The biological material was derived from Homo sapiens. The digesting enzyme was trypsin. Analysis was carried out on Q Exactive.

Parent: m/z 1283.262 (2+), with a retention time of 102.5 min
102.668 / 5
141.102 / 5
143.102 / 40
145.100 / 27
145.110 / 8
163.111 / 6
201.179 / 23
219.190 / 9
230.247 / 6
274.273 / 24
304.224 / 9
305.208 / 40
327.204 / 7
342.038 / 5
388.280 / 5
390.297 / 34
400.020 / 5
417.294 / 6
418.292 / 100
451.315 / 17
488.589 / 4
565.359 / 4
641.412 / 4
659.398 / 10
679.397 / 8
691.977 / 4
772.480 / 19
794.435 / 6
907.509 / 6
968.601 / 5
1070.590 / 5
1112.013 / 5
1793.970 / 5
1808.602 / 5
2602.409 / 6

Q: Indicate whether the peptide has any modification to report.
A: Yes, as follows: an iTRAQ 8-plex tag on the N-terminus and an iTRAQ 8-plex tag on K18.

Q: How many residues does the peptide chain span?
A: Peptide length = 18 residues.

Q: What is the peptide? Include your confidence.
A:
#1 (itraq8)-LPSGLPVSLLTLYLDNNK(itraq8) (99%)

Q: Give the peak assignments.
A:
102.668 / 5 unknown
141.102 / 5 unknown
143.102 / 40 unknown
145.100 / 27 unknown
145.110 / 8 unknown
163.111 / 6 unknown
201.179 / 23 unknown
219.190 / 9 unknown
230.247 / 6 unknown
274.273 / 24 unknown
304.224 / 9 unknown
305.208 / 40 whole tag
327.204 / 7 unknown
342.038 / 5 unknown
388.280 / 5 unknown
390.297 / 34 a1+
400.020 / 5 unknown
417.294 / 6 unknown
418.292 / 100 b1+
451.315 / 17 y1+
488.589 / 4 unknown
565.359 / 4 y2+
641.412 / 4 unknown
659.398 / 10 b4+
679.397 / 8 y3+
691.977 / 4 unknown
772.480 / 19 b5+
794.435 / 6 y4+
907.509 / 6 y5+
968.601 / 5 b7+
1070.590 / 5 unknown
1112.013 / 5 unknown
1793.970 / 5 unknown
1808.602 / 5 unknown
2602.409 / 6 unknown

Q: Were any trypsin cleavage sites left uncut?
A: Missed sites: 0.

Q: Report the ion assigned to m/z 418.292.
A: m/z 418.292 is due to b1+, that is, the first residue (L), charge 1+.

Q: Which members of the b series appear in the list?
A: b1, b4, b5 and b7.

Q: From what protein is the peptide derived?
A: Lumican (LUM, P51884), residues 199 to 216.